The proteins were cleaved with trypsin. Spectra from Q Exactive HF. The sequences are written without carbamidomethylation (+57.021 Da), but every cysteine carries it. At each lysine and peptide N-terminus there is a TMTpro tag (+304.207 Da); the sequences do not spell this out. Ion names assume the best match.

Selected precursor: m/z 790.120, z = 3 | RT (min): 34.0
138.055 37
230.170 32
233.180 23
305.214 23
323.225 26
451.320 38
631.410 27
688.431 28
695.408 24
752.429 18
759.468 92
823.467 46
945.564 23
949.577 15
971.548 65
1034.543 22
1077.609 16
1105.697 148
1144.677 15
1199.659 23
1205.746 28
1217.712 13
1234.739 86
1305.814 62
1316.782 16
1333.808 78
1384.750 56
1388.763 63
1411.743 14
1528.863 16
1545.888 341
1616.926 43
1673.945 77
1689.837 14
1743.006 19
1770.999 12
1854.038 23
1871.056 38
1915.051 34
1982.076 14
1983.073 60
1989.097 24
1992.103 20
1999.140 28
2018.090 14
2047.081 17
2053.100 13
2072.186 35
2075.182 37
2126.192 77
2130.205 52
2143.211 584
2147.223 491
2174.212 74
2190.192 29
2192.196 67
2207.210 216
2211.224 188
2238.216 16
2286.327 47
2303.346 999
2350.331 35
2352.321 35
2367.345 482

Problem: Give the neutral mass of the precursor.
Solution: Subtract 1.00728 from the m/z and multiply the result by 3: 2367.338 Da.

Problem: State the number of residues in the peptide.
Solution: A total of 13 residues.

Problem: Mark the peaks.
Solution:
m/z 451.320: y1
m/z 695.408: y3
m/z 752.429: y4
m/z 823.467: y5
m/z 1105.697: b4
m/z 1234.739: b5
m/z 1333.808: b6
m/z 1545.888: b8
m/z 1616.926: b9
m/z 1673.945: b10
m/z 1770.999: b11
m/z 631.410: y3-CH4SO
m/z 688.431: y4-CH4SO
m/z 759.468: y5-CH4SO
m/z 971.548: y7-CH4SO
m/z 1199.659: y9-CH4SO
m/z 1411.743: y11-CH4SO
m/z 1217.712: b5-NH3
m/z 1316.782: b6-NH3
m/z 1528.863: b8-NH3
m/z 1854.038: b12-CH4SO
m/z 1305.814: a6
m/z 1743.006: a11
m/z 305.214: intact tag

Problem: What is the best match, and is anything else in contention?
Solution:
1. KRPDEVPDAGPM(ox)K 99%

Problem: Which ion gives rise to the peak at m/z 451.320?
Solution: The annotation at m/z 451.320 is y1, which stands for the last residue (K), charge 1+.

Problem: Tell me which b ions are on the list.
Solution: b4, b5, b6, b8, b9, b10 and b11.